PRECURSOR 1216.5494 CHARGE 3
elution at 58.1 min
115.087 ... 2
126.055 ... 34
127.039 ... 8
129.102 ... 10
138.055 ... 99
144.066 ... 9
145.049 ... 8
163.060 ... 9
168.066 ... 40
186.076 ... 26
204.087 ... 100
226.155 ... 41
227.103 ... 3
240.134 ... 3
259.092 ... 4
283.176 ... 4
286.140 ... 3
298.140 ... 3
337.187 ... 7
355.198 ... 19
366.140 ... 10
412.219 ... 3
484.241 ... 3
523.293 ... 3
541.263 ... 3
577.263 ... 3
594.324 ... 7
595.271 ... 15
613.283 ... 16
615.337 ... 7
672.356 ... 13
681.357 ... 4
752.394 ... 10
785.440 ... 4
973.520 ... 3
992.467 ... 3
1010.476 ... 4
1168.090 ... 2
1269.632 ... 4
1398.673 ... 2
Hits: no peptide assigned
Neutral mass: 3646.626 Da

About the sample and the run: Sample organism: Mus musculus. The study maps site-specific N-glycoforms across six mouse tissues (kidney, liver, pancreas, spleen, stomach, testis) to compare glycan heterogeneity between tissues. It uses an MS1-based glycopeptide detection method (Glyco-RIDGE). Glycopeptides were desialylated and some were fractionated on reversed-phase (ODS) before LC-MS. Experimental condition: material: pancreas. The protein sample was treated with trypsin for digestion. What were the spectra measured on? LTQ Orbitrap Velos.